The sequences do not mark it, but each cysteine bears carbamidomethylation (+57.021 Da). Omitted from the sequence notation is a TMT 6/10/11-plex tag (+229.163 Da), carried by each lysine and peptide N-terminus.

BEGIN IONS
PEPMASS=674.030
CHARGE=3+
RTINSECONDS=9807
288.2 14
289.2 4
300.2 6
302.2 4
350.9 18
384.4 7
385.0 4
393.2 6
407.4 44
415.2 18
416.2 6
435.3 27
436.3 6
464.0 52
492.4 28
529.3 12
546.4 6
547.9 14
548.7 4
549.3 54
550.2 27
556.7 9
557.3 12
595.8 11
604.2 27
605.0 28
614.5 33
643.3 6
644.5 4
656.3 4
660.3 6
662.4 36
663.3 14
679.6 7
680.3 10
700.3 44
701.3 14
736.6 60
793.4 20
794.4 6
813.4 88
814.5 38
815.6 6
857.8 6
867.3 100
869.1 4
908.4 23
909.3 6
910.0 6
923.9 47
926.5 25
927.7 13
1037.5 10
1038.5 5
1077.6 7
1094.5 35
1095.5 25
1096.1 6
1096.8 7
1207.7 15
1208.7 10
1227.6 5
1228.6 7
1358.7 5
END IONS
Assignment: DLANGILGEDMINFLR
Confidence in the match: 0.99
Theoretical neutral mass: 2019.0662 Da
Matched intensity: 81%
Source protein: Nucleolar protein 56 (PAPYR_10545, A0ABQ8UBD6)
Species: Paratrimastix pyriformis
Neutral mass: 2019.068 Da
Peptide ends: one end was not made by the enzyme
What each peak is: 288.2 (y2) | 435.3 (y3) | 549.3 (y4) | 662.4 (y5) | 793.4 (y6) | 908.4 (y7) | 1037.5 (y8) | 1094.5 (y9) | 1207.7 (y10) | 604.2 (y10++) | 529.3 (b3) | 643.3 (b4) | 700.3 (b5) | 350.9 (b5++) | 813.4 (b6) | 407.4 (b6++) | 926.5 (b7) | 464.0 (b7++) | 492.4 (b8++) | 557.3 (b9++) | 1227.6 (b10) | 614.5 (b10++) | 1358.7 (b11) | 736.6 (b12++) | 867.3 (b14++) | 923.9 (b15++) | 547.9 (y9++ or b9-H2O++) | 680.3 (b11++ or y12-H2O++) | 436.3 (y3 isotope) | 663.3 (y5 isotope) | 701.3 (b5 isotope) | 794.4 (y6 isotope) | 814.5 (b6 isotope) | 909.3 (y7 isotope) | 1038.5 (y8 isotope) | 1095.5 (y9 isotope) | 1208.7 (y10 isotope)

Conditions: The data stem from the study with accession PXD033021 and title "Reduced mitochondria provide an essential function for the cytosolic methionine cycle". The sample is from Paratrimastix pyriformis. Digestion was done with trypsin. The mass spectrometer used was Orbitrap Fusion, with CID as the fragmentation method. MS2 resolution: low (0.5 m/z tolerance).